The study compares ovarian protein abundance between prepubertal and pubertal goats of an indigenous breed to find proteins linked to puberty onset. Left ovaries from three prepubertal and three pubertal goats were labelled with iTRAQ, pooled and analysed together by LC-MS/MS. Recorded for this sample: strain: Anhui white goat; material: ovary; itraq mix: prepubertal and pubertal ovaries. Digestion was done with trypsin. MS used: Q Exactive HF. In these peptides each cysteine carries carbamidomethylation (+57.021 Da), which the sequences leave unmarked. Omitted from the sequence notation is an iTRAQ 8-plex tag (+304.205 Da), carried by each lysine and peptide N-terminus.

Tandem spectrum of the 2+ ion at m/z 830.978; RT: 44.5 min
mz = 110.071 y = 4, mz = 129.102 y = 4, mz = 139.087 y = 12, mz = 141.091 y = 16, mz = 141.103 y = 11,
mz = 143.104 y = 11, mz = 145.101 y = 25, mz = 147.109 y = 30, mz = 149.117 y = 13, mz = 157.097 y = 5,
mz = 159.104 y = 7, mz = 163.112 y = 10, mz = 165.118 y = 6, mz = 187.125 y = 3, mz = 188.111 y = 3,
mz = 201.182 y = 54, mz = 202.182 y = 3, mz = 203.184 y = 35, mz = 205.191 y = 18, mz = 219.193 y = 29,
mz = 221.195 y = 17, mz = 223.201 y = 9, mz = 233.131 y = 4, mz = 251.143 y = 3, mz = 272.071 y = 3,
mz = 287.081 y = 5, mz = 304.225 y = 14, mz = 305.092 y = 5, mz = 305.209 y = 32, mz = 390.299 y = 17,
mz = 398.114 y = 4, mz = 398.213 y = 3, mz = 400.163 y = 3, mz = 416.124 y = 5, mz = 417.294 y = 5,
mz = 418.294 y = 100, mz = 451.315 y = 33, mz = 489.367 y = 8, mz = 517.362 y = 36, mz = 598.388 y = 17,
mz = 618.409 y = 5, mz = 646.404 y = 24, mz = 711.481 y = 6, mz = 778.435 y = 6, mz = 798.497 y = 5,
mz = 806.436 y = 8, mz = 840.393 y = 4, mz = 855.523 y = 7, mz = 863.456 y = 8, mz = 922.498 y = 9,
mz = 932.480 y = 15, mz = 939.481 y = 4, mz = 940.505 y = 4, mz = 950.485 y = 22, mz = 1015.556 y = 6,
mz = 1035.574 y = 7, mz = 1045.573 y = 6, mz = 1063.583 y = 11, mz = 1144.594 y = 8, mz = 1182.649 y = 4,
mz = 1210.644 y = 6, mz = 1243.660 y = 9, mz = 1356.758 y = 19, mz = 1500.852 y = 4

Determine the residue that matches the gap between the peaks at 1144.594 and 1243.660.
Gap of 99.066 observed, consistent with residue mass 99.068 for valine (V).

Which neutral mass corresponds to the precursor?
1659.941 Da, from (m/z − 1.00728) × 2.

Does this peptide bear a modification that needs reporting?
No, none to report.

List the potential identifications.
LVECGSLFK
Match confidence: 99%

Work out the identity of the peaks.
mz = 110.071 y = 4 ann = ?, mz = 129.102 y = 4 ann = ?, mz = 139.087 y = 12 ann = ?, mz = 141.091 y = 16 ann = ?, mz = 141.103 y = 11 ann = ?,
mz = 143.104 y = 11 ann = ?, mz = 145.101 y = 25 ann = ?, mz = 147.109 y = 30 ann = ?, mz = 149.117 y = 13 ann = ?, mz = 157.097 y = 5 ann = ?,
mz = 159.104 y = 7 ann = ?, mz = 163.112 y = 10 ann = ?, mz = 165.118 y = 6 ann = ?, mz = 187.125 y = 3 ann = ?, mz = 188.111 y = 3 ann = ?,
mz = 201.182 y = 54 ann = ?, mz = 202.182 y = 3 ann = ?, mz = 203.184 y = 35 ann = ?, mz = 205.191 y = 18 ann = ?, mz = 219.193 y = 29 ann = ?,
mz = 221.195 y = 17 ann = ?, mz = 223.201 y = 9 ann = ?, mz = 233.131 y = 4 ann = ?, mz = 251.143 y = 3 ann = ?, mz = 272.071 y = 3 ann = ?,
mz = 287.081 y = 5 ann = internal CGS-18, mz = 304.225 y = 14 ann = ?, mz = 305.092 y = 5 ann = internal CGS, mz = 305.209 y = 32 ann = ?, mz = 390.299 y = 17 ann = a1,
mz = 398.114 y = 4 ann = ?, mz = 398.213 y = 3 ann = ?, mz = 400.163 y = 3 ann = ?, mz = 416.124 y = 5 ann = ?, mz = 417.294 y = 5 ann = ?,
mz = 418.294 y = 100 ann = b1, mz = 451.315 y = 33 ann = y1, mz = 489.367 y = 8 ann = a2, mz = 517.362 y = 36 ann = b2, mz = 598.388 y = 17 ann = y2,
mz = 618.409 y = 5 ann = a3, mz = 646.404 y = 24 ann = b3, mz = 711.481 y = 6 ann = y3, mz = 778.435 y = 6 ann = ?, mz = 798.497 y = 5 ann = y4,
mz = 806.436 y = 8 ann = b4, mz = 840.393 y = 4 ann = ?, mz = 855.523 y = 7 ann = y5, mz = 863.456 y = 8 ann = b5, mz = 922.498 y = 9 ann = a6,
mz = 932.480 y = 15 ann = b6-18, mz = 939.481 y = 4 ann = ?, mz = 940.505 y = 4 ann = ?, mz = 950.485 y = 22 ann = b6, mz = 1015.556 y = 6 ann = y6,
mz = 1035.574 y = 7 ann = a7, mz = 1045.573 y = 6 ann = b7-18, mz = 1063.583 y = 11 ann = b7, mz = 1144.594 y = 8 ann = y7, mz = 1182.649 y = 4 ann = a8,
mz = 1210.644 y = 6 ann = b8, mz = 1243.660 y = 9 ann = y8, mz = 1356.758 y = 19 ann = ?, mz = 1500.852 y = 4 ann = ?